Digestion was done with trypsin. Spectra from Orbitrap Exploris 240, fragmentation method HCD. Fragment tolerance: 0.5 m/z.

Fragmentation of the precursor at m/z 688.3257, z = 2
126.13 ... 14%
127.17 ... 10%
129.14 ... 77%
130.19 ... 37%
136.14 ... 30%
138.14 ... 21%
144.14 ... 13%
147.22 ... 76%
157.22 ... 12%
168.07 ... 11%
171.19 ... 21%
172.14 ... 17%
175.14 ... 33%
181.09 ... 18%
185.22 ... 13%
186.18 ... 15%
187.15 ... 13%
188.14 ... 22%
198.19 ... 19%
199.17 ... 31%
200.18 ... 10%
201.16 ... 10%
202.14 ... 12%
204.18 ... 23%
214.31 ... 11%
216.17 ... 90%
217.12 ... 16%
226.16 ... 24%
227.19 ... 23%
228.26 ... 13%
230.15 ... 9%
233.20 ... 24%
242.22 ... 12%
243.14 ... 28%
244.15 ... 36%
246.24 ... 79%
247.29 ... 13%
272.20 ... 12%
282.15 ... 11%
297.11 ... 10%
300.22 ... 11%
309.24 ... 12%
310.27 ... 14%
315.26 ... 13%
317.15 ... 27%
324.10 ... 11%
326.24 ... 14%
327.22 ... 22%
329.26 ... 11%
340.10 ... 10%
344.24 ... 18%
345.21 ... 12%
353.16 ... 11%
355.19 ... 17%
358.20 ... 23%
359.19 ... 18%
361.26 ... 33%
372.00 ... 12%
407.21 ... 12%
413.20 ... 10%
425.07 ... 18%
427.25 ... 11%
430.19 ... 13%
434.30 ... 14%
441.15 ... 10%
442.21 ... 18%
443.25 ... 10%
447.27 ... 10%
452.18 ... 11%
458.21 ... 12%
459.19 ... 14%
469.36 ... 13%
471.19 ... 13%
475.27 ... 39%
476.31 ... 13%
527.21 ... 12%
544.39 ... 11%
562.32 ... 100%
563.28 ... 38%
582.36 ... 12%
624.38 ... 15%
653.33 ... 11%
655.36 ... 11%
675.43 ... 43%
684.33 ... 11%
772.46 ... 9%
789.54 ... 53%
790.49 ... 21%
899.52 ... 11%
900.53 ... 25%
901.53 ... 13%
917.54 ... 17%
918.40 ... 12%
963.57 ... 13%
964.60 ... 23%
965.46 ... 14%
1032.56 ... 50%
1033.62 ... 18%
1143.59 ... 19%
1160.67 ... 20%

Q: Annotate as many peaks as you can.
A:
ion	m/z
y1+	147.22
y2+	246.24
y3+	361.26
y4+	475.27
y5+	562.32
y6+	675.43
y7+	789.54
y8+	917.54
y9+	1032.56
y10+	1160.67
b2+	216.17
b3+	344.24
b4+	459.19
y1-H2O+	129.14
y7-NH3+	772.46
y8-H2O+	899.52
y8-NH3+	900.53
y10-NH3+	1143.59
b2-H2O+	198.19
b2-NH3+	199.17
b3-H2O+	326.24
b3-NH3+	327.22
b4-H2O+	441.15
b4-NH3+	442.21
b6-NH3+	684.33
a2+	188.14
y4+ 13C	476.31
y5+ 13C	563.28
y7+ 13C	790.49
y8+ 13C	918.40
y9+ 13C	1033.62

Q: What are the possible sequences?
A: TNQDQNLSNDVK (confidence 99%)

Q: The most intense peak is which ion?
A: The m/z 562.32 peak is y5+, meaning the last 5 residues (SNDVK), charge 1+.

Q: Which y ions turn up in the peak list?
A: y1, y2, y3, y4, y5, y6, y7, y8, y9 and y10.